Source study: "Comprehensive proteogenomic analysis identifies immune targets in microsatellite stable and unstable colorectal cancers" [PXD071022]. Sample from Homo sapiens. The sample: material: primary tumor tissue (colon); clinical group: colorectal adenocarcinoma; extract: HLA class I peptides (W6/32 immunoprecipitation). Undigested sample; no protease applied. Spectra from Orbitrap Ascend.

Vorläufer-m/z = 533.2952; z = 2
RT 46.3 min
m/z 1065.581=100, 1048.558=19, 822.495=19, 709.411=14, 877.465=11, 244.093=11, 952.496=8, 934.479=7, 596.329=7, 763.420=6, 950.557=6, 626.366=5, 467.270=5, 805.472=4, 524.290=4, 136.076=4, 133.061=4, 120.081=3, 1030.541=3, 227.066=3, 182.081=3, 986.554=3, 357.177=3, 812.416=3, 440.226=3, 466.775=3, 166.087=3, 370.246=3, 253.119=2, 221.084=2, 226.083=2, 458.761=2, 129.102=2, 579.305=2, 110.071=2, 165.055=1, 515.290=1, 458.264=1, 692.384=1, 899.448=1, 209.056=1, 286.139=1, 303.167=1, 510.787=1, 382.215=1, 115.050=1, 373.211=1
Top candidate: DQLLRHNGL
Posterior probability: 0.99
Theoretical neutral mass: 1064.5727 Da | Mass error: +3.0 ppm | Protein: Olfactomedin-like protein 2B (OLFML2B, Q68BL8) | Location: 333-341 | Observed mass: 1064.576 Da | Order not shown by the fragments: none
Ions assigned: {"y3": 303.167, "y4": 440.226, "y5": 596.329, "y6": 709.411, "y7": 822.495, "y8": 950.557, "b2": 244.093, "b3": 357.177, "b5": 626.366, "b6": 763.420, "b6++": 382.215, "b7": 877.465, "b8": 934.479, "y3-NH3": 286.139, "y5-NH3": 579.305, "y6-NH3": 692.384, "y7-NH3": 805.472, "y8-NH3++": 467.270, "b2-H2O": 226.083, "b2-NH3": 227.066, "b6-H2O++": 373.211, "precursor-H2O++": 524.290, "precursor": 1065.581, "imm. H": 110.071}